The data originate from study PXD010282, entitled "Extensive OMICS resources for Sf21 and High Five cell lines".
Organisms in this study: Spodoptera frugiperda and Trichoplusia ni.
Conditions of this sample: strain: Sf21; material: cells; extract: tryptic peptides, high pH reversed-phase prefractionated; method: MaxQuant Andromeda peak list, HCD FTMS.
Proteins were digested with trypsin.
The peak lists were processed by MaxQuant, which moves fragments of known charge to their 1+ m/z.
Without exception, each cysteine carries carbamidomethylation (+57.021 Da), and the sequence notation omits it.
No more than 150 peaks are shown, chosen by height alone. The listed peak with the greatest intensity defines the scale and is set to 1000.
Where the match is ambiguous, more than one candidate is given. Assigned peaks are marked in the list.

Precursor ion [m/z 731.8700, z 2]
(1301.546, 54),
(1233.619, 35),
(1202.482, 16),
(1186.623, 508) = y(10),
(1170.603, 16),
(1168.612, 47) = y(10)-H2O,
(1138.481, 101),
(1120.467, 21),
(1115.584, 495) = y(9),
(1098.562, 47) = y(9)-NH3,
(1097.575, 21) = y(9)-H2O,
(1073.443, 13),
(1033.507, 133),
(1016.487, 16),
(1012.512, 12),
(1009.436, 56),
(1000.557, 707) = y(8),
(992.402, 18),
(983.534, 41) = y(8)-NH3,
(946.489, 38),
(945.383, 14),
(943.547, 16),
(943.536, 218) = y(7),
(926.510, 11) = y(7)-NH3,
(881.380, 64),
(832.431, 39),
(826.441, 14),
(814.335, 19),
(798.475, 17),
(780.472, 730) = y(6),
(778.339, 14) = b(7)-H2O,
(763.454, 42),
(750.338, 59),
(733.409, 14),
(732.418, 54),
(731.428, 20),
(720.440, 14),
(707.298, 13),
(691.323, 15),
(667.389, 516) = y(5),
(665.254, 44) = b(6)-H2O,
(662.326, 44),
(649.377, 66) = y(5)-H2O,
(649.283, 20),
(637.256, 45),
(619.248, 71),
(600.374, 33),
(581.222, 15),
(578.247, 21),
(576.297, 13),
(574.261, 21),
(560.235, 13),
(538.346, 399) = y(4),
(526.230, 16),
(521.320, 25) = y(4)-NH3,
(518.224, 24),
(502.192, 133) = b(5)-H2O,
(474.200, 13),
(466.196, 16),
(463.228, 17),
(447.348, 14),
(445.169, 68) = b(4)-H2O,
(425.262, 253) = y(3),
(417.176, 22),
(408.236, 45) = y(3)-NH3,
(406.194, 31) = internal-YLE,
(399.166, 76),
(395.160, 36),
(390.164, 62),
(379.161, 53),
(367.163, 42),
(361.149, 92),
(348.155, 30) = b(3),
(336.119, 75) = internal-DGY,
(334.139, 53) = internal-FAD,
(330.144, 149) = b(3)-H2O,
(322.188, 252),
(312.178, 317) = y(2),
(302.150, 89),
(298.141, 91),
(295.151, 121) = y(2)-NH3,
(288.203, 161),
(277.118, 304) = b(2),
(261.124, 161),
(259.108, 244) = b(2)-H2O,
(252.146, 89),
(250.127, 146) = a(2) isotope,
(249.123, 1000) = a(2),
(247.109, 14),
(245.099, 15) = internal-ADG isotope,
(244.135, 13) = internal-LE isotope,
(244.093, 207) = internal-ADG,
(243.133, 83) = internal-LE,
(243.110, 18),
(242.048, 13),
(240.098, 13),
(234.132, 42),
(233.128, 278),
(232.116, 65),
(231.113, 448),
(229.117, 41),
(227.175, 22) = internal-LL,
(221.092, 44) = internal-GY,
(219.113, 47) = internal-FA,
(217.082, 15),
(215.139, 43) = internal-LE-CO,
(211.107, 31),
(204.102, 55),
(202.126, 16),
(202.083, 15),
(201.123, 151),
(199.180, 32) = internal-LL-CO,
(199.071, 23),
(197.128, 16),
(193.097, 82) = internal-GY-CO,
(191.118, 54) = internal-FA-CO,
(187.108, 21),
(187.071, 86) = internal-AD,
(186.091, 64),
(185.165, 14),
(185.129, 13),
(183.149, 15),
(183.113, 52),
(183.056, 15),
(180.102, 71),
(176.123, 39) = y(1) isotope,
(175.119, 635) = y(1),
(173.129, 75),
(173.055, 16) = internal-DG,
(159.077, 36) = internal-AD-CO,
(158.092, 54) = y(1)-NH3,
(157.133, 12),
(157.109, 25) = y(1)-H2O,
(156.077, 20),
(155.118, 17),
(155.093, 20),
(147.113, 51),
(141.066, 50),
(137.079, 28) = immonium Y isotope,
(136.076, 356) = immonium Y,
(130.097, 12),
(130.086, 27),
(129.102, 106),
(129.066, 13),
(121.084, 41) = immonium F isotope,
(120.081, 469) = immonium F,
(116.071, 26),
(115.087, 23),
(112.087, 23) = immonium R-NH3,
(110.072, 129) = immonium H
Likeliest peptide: EFADGYLELLHR (almost certain, 99%)
Chemical formula: C67H99N17O20
Error: +0.1 ppm
Bonds covered: 10 of 11
Source protein: DNA/RNA-binding protein KIN17 (LOC118278526, A0A2H1VG81)
Location: 72-83
Species: Spodoptera frugiperda
Observed mass: 1461.725 Da
Order not fixed by the main ion series: E1-F2